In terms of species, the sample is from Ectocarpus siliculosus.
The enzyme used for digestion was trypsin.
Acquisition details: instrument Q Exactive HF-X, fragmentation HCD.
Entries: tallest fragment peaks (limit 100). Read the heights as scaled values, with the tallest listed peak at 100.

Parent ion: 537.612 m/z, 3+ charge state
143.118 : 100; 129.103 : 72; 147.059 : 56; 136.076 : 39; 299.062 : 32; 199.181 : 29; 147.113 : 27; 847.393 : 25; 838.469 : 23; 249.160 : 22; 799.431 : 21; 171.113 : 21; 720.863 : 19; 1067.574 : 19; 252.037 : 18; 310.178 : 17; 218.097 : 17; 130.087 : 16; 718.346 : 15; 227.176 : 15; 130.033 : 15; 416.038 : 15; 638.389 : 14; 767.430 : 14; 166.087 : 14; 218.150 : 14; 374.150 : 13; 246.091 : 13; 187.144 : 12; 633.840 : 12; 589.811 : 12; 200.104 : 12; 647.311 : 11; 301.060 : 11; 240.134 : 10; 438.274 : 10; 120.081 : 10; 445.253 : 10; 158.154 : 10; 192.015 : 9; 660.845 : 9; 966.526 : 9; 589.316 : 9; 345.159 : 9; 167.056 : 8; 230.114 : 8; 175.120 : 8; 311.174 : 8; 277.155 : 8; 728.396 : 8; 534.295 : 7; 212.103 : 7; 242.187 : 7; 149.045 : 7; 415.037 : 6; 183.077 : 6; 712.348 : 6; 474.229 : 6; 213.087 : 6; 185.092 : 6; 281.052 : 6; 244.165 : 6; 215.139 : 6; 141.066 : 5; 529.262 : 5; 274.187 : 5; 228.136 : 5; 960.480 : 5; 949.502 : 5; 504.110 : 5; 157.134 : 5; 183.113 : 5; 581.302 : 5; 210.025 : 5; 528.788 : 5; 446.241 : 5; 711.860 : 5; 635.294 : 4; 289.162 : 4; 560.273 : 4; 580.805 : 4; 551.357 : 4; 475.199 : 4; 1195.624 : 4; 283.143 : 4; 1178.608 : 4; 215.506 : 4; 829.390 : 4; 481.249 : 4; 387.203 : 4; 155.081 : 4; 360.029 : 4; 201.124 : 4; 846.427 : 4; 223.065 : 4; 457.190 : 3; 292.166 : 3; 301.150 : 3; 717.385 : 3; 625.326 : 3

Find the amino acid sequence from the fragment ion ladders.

Converting the precursor at m/z 537.612 (3+) to neutral mass gives 1609.814 Da.

In the y series, reading runs from the C-terminus and begins at water plus a proton (19.018):
y1 147.113: +128.095 = K
y2 310.178: +163.065 = Y
y3 438.274: +128.096 = K
y4 551.357: +113.083 = L/I
y5 638.389: +87.032 = S
y6 767.430: +129.041 = E
y7 838.469: +71.039 = A
y8 966.526: +128.057 = Q
y9 1067.574: +101.048 = T
y10 1195.624: +128.050 = Q
Gap between the last y ion and the whole peptide (MH+): 415.20 = a gap that this step does not resolve

b series read N-terminus first; origin at a proton (1.007):
b2 171.113: +170.106 = possibly A + V, or G + L/I
b? 345.159: +174.046 = maybe S + S

The complement of y 1195.624 lies 71.05 from b 345.159: A

Putting the steps together: <170.106><174.046>AQTQAESLKYK. This is not a full sequence. I and L are not distinguished.

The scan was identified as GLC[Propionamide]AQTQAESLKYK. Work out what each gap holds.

The gap of 170.106 is GL, calculated 170.106.
The gap of 174.046 is C[Propionamide], calculated 174.046.
The whole peptide comes to 1609.813 Da, against 1609.814 measured.

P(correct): 0.90
Peaks accounted for: 147.113 y1, 310.178 y2, 438.274 y3, 551.357 y4, 638.389 y5, 767.430 y6, 838.469 y7, 966.526 y8, 1067.574 y9, 534.295 y9²⁺, 1195.624 y10, 633.840 y11²⁺, 720.863 y12²⁺, 171.113 b2, 345.159 b3, 129.103 y1-H2O, 130.087 y1-NH3, 292.166 y2-H2O, 949.502 y8-NH3, 1178.608 y10-NH3, 589.316 y10-H2O²⁺, 589.811 y10-NH3²⁺, 625.326 y11-NH3²⁺, 711.860 y12-H2O²⁺, 712.348 y12-NH3²⁺, 143.118 a2, 283.143 internal AQT-H2O, 301.150 internal AQT, 374.150 internal C[Propionamide]AQ, 475.199 internal C[Propionamide]AQT, 136.076 immonium Y